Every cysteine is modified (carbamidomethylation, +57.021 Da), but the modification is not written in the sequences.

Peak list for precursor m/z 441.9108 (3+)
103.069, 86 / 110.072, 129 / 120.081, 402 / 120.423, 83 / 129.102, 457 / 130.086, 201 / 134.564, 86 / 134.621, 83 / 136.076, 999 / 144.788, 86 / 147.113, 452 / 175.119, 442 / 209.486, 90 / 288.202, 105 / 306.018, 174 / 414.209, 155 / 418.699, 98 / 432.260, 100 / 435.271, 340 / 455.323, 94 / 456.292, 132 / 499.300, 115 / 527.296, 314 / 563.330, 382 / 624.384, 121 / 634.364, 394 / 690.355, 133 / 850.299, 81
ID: QRELYAQFLR (confidence 99%)
Modifications: none
Monoisotopic mass: 1322.7095 Da
Precursor mass error: +0.8 ppm
Share of listed intensity explained: 60%
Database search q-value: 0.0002
From protein: TBC1 domain family member 13 (TBC1D13, Q9NVG8)
Protein positions: 66-75
Taxon: Homo sapiens
Precursor neutral mass: 1322.711 Da
Ions assigned:
175.119	y1
288.202	y2
435.271	y3
563.330	y4
634.364	y5
414.209	b3
527.296	b4
690.355	b5
499.300	a4
120.081	imm F
136.076	imm Y

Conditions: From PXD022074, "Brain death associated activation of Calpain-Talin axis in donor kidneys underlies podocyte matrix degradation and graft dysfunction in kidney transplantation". Sample source (organism): Homo sapiens. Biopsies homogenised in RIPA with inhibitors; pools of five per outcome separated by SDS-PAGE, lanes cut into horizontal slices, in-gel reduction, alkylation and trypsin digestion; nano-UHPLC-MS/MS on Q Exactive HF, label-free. Sample conditions: run type: fraction series; material: kidney cortex biopsy, pooled; fraction: gel slice 15. Proteins were cut into peptides with trypsin. Spectrometer: Q Exactive HF.